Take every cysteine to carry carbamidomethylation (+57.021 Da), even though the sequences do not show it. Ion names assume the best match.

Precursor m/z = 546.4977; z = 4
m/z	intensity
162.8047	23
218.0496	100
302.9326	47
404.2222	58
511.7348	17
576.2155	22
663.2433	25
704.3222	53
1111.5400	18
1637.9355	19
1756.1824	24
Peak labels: 404.22 [y3+ +QTR] | 704.32 [y12++] | 576.22 [b5+] | 663.24 [b6+ +S]
ID: GRSCDSLNNRCEGSSVQTR
Estimated confidence: 60%
Close rivals: n/a
Measured neutral mass: 2181.962 Da

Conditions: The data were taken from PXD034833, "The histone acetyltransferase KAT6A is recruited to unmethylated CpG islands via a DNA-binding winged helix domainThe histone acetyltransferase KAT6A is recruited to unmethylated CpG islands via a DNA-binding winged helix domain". The biological source of the sample is Homo sapiens. Sample details: strain: HEK293; material: cells; extract: FLAG immunoprecipitation. Peptides were produced with trypsin as the protease. These are HCD spectra acquired on Q Exactive HF.